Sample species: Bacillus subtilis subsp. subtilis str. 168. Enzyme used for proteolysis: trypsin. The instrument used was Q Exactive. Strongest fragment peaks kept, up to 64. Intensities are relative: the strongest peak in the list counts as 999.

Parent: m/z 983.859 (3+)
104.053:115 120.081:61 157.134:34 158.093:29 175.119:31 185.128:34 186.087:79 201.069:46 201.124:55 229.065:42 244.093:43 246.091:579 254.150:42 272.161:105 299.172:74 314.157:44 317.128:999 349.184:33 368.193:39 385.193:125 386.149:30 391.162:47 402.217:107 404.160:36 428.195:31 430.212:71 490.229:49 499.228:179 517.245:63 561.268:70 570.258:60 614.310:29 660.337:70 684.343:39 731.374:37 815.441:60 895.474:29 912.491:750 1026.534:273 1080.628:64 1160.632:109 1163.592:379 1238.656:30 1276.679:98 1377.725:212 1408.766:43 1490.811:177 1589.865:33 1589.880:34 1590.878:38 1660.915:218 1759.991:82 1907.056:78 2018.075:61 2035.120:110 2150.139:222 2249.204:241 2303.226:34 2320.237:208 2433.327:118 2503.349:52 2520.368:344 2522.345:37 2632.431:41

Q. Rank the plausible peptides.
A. MNAISLAVDQFVAVLTIHNPPANALSSR - secure

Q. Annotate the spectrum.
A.
104.053 Imm-M
120.081 Imm-F
157.134 int. AI-CO
158.093 y1-NH3
175.119 y1
185.128 int. AI
186.087 int. NA
201.124 int. IS
229.065 b2-NH3
244.093 int. DQ
246.091 b2
254.150 int. AIS-H2O
272.161 int. AIS
299.172 int. NAI
317.128 b3
349.184 y3
391.162 int. DQF
402.217 a4
430.212 b4
490.229 int. VDQF
517.245 b5
684.343 b7-NH3
815.441 y8
912.491 y9
1026.534 y10
1160.632 y22++
1163.592 y11
1276.679 y12
1377.725 y13
1490.811 y14
1589.880 y15
1590.878 y15 isotope
1660.915 y16
1759.991 y17
1907.056 y18
2018.075 y19-NH3
2035.120 y19
2150.139 y20
2249.204 y21
2303.226 b22
2320.237 y22
2433.327 y23
2503.349 y24-NH3
2520.368 y24

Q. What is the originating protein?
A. Probable enoyl-CoA hydratase (fadB, P94549), residues 1 to 28.

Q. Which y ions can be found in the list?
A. y1, y3, y8, y9, y10, y11, y12, y13, y14, y15, y16, y17, y18, y19, y20, y21, y22, y23 and y24.